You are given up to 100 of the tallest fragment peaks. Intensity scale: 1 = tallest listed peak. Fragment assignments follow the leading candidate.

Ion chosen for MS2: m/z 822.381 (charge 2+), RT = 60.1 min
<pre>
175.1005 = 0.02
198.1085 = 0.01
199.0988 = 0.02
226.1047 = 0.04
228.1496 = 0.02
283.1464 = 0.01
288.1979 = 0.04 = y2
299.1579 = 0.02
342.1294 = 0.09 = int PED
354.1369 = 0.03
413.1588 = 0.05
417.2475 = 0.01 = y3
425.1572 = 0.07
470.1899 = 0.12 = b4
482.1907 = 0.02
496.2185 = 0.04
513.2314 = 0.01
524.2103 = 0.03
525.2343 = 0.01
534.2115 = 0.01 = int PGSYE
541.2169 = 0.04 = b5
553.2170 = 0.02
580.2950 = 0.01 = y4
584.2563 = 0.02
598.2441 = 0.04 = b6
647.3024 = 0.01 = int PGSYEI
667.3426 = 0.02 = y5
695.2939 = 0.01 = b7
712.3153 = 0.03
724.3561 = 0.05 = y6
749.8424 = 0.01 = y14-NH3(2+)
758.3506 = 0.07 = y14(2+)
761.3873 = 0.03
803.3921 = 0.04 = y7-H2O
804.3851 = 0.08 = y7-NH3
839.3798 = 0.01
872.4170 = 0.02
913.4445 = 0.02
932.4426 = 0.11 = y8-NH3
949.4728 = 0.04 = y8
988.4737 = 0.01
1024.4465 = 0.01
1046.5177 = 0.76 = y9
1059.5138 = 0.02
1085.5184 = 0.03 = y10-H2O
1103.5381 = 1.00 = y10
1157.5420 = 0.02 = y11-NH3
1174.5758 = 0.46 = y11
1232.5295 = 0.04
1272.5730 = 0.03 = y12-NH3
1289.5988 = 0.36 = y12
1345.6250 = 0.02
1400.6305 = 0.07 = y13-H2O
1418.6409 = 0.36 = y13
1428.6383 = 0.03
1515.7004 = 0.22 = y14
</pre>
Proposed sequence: [+57.0215]-APEDAGPQPGSYEIR (90%)
Molecular formula: C70H106N20O26
Bond coverage: 12 of 14
Protein's organism: Homo sapiens
Neutral mass: 1642.747 Da
Stretches of unproven order: Q8-P9, I14-R15

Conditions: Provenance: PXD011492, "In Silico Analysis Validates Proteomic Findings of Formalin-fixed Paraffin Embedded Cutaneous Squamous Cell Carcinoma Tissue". This sample is of Homo sapiens origin. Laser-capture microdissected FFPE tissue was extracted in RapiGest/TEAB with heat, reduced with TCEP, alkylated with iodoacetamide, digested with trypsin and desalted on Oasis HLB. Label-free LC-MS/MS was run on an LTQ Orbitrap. Recorded for this sample: material: skin tissue, formalin-fixed paraffin-embedded, laser-capture microdissected; clinical group: cutaneous squamous cell carcinoma tumor. The peptides come from proteins digested with trypsin. Instrument | LTQ Orbitrap.